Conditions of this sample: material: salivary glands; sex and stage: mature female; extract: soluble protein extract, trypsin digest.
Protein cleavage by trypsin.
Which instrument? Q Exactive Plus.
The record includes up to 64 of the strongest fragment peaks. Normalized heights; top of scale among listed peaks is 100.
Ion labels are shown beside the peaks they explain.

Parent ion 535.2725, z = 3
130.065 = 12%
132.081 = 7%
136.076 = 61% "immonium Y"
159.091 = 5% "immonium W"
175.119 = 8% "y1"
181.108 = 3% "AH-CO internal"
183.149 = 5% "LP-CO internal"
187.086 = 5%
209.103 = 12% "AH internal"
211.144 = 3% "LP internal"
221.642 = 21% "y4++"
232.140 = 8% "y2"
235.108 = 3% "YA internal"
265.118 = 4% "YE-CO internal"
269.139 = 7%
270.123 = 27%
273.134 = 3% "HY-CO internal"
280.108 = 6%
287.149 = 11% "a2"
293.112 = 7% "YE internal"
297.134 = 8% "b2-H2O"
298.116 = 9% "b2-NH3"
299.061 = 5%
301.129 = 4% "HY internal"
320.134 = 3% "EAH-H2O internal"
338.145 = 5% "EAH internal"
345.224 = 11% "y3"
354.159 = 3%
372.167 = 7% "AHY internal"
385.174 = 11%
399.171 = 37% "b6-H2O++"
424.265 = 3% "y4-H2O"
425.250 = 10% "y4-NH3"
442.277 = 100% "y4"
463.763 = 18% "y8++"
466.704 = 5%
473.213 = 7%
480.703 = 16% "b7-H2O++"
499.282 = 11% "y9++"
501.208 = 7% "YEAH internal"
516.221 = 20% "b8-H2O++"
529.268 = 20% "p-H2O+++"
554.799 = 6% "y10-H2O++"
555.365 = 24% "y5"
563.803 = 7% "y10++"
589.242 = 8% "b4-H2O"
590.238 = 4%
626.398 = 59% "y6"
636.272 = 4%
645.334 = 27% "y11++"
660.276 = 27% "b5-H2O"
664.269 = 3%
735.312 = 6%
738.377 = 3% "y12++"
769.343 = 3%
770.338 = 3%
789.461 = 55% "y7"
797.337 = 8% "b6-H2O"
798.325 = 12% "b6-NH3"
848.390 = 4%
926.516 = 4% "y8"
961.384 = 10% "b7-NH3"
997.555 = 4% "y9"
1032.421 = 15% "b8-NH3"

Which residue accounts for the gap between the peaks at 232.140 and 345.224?
The spacing of 113.084 matches leucine or isoleucine (L/I), whose residue mass is 113.084.

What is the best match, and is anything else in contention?
QWYEAHYALPLGR
Match confidence: 99%

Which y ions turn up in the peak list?
y1, y2, y3, y4, y5, y6, y7, y8, y9, y10, y11 and y12.

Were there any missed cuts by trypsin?
No.

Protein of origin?
40S ribosomal protein S8 (NEZAVI_LOCUS12249, A0A9P0HL02), residues 115 to 127.

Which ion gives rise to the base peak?
You are looking at y4 at m/z 442.277, which corresponds to the last 4 residues (PLGR), charge 1+.